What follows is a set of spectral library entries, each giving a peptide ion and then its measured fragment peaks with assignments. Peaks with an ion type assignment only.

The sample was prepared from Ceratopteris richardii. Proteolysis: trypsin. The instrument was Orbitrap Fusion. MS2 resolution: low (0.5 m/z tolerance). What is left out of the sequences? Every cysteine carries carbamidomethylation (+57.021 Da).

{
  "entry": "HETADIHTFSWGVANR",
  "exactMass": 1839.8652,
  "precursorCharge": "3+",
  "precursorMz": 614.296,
  "ions": {"516.3": [28, "y5"],"554.2": [84, "b5"],"555.3": [27, "b5 M+1"],"570.4": [28, "b10++"],"588.0": [26, "y10++"],"644.5": [100, "y11++"],"741.5": [20, "b13++"],"787.9": [32, "y14++"],"789.4": [28, "y7"],"936.4": [23, "y8"],"1037.5": [27, "y9"]}
}
Conf.: very strong

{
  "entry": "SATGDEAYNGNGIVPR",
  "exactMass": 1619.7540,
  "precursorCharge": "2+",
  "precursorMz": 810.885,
  "ions": {"272.1": [66, "y2"],"371.2": [57, "y3"],"614.4": [27, "b7-H2O"],"712.5": [36, "y7"],"732.1": [28, "y14++"],"802.0": [78, "prec-H2O++"],"826.4": [56, "y8"],"827.4": [20, "y8 M+1"],"989.5": [58, "y9"],"990.5": [25, "y9 M+1"],"1060.6": [25, "y10"],"1232.5": [22, "b13-H2O"],"1233.4": [25, "b13-NH3"],"1250.5": [61, "b13"],"1331.6": [42, "b14-H2O"],"1332.6": [59, "b14-NH3"],"1333.6": [25, "b14-NH3 M+1"],"1349.6": [100, "b14"],"1350.6": [49, "b14 M+1"]}
}
Conf.: very strong